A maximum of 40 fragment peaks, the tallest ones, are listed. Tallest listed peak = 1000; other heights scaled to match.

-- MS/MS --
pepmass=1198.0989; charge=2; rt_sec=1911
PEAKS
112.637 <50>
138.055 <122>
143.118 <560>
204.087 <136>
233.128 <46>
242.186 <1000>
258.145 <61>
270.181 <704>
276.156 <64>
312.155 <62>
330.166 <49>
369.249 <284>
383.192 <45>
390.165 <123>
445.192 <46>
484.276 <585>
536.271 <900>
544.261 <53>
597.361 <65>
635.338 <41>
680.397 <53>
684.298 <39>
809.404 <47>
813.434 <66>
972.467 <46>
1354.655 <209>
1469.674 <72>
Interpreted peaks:
242.186,a2
536.271,y4
270.181,b2
484.276,b4
143.118,a1
369.249,b3
1354.655,y12
390.165,int(PYE)
1469.674,y13
813.434,b7
597.361,b5
276.156,y2
312.155,int(PDV)
258.145,y2-H2O
680.397,b6-H2O
330.166,int(DLT)
809.404,y7
972.467,y8
445.192,int(DLTD)
383.192,int(PDVA)
635.338,y5
What it could be:
1. [Carbamidomethyl]-LVVDLTDIDPDVAYSSVPYEK, 0.75
2. another sequence or form, 0.25

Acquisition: Species of origin: Homo sapiens. Sample details: material: sputum. Protease: trypsin. These spectra were measured on Q Exactive HF.